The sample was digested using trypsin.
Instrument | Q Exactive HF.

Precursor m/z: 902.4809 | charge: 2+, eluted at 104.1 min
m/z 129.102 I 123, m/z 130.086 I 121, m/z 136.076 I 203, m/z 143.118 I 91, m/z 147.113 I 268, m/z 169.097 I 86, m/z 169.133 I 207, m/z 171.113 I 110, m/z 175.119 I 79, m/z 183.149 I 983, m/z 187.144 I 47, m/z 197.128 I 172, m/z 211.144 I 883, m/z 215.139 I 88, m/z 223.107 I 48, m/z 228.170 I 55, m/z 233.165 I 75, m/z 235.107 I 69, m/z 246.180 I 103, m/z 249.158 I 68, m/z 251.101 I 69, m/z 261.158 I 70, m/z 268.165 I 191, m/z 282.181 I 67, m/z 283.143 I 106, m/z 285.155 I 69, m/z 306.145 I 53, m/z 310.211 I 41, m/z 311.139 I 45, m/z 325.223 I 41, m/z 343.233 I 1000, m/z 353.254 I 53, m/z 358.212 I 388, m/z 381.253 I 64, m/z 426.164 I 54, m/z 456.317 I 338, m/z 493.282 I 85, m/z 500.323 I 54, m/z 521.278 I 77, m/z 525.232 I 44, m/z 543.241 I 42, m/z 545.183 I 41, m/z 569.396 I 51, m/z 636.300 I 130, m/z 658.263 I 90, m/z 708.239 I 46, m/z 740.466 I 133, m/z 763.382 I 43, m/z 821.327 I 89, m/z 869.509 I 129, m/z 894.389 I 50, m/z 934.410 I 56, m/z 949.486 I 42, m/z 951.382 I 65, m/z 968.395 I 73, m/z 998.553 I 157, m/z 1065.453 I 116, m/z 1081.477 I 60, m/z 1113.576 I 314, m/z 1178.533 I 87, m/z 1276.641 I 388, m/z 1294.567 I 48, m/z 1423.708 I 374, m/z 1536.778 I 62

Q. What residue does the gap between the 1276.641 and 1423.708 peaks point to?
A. The gap comes to 147.067. The residue that fits is phenylalanine (F), residue mass 147.068.

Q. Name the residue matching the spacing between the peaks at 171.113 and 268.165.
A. Gap: 97.052 | Match: proline (P) | Residue mass: 97.053

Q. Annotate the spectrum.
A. 147.113 y1+ +K, 246.180 y2+ +V, 343.233 y3+ +P, 456.317 y4+ +L, 569.396 y5+ +I, 740.466 y7+ +GN, 869.509 y8+ +E, 998.553 y9+ +E, 1113.576 y10+ +D, 1276.641 y11+ +Y, 1423.708 y12+ +F, 171.113 b2+ +VA, 268.165 b3+ +P, 381.253 b4+ +L, 129.102 y1-H2O+, 130.086 y1-NH3+, 228.170 y2-H2O+, 325.223 y3-H2O+, 143.118 a2+, 353.254 a4+, 169.097 internal AP, 169.133 internal PV-CO, 183.149 internal PL-CO, 197.128 internal PV, 211.144 internal PL, 233.165 internal LF-CO, 261.158 internal LF, 282.181 internal APL, 283.143 internal FY-CO, 285.155 internal GNI, 310.211 internal LPV, 311.139 internal FY, 358.212 internal PLF, 426.164 internal FYD, 521.278 internal PLFY, 636.300 internal PLFYD, 136.076 imm Y

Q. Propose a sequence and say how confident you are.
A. VAPLFYDEEGNILPVK
P(correct): 99%
Runners-up: none found

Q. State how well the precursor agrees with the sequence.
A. The calculated value is m/z 902.4800, and the resulting error is +1.0 ppm.

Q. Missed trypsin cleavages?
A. The peptide contains none.

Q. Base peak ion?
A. It is y3+ at m/z 343.233: the last 3 residues (PVK), charge 1+.